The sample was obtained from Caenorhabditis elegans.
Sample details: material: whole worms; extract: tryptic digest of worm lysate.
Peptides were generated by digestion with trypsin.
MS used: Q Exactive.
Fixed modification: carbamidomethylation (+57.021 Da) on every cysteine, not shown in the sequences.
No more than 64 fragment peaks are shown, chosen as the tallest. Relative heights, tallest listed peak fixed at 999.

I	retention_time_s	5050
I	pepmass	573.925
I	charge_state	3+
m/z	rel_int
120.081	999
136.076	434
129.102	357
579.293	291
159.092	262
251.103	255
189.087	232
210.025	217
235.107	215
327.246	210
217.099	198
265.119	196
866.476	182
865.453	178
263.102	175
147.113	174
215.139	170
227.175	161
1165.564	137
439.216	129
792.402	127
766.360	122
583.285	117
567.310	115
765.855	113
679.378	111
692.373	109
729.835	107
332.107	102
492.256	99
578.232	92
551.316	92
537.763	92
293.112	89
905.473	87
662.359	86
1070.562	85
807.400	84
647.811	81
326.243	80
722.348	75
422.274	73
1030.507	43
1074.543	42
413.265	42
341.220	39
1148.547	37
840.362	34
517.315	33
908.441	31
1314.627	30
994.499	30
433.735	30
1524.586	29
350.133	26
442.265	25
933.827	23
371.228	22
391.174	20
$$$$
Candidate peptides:
1. FDYEGNEWQEFKK [0.99]
Monoisotopic mass: 1718.7577 Da
Explained intensity: 48%
Assigned peaks:
120.081	imm(F)
136.076	imm(Y)
129.102	y1-H2O
159.092	imm(W)
235.107	a2
265.119	int YE-CO
865.453	y6
263.102	b2
147.113	y1
1165.564	y9
583.285	y9++
679.378	y5
551.316	y4
293.112	int YE
647.811	y10++
422.274	y3
994.499	y7
350.133	int YEG
Probable second peptide in the scan: STSEDEGFWIKYEK/3 at m/z 573.60, with b2 189.087, y3 439.216, y4 567.310, y6 866.476, y8 1070.562, y10 1314.627